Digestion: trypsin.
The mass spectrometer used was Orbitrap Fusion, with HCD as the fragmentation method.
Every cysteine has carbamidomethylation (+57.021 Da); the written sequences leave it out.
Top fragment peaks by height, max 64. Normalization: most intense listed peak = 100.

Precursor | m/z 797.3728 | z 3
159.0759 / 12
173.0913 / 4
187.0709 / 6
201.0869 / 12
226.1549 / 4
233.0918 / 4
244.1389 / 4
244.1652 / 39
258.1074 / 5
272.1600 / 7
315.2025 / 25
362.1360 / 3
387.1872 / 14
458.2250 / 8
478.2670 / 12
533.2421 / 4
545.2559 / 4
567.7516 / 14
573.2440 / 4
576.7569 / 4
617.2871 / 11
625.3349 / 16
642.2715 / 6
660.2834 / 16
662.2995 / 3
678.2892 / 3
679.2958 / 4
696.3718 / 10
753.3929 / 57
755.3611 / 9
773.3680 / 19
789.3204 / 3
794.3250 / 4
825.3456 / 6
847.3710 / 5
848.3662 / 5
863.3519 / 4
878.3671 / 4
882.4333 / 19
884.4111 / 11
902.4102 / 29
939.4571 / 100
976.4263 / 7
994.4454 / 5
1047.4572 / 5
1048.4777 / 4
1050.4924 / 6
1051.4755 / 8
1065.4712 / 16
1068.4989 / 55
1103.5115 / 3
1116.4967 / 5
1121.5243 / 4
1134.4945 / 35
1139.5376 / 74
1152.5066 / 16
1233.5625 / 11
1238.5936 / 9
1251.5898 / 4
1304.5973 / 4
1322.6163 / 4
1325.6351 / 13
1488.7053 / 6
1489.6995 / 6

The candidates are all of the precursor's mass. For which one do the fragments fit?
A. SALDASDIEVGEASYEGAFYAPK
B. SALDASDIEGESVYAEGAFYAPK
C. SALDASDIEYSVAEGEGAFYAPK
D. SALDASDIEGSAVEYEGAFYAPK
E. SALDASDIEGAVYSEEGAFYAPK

Select C (SALDASDIEYSVAEGEGAFYAPK).

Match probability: 0.99
Fragment annotation:
244.1652	y2 +PK
315.2025	y3 +A
478.2670	y4 +Y
625.3349	y5 +F
696.3718	y6 +A
753.3929	y7 +G
882.4333	y8 +E
939.4571	y9 +G
1068.4989	y10 +E
1139.5376	y11 +A
1325.6351	y13 +SV
1488.7053	y14 +Y
159.0759	b2 +SA
272.1600	b3 +L
387.1872	b4 +D
458.2250	b5 +A
545.2559	b6 +S
660.2834	b7 +D
773.3680	b8 +I
902.4102	b9 +E
1065.4712	b10 +Y
1152.5066	b11 +S
1322.6163	b13 +VA
226.1549	y2-18
1050.4924	y10-18
1051.4755	y10-17
1121.5243	y11-18
642.2715	b7-18
755.3611	b8-18
1047.4572	b10-18
1134.4945	b11-18
1233.5625	b12-18
1304.5973	b13-18
173.0913	AE-28 internal
187.0709	DA internal
201.0869	AE internal
258.1074	AEG internal
1489.6995	y14 13C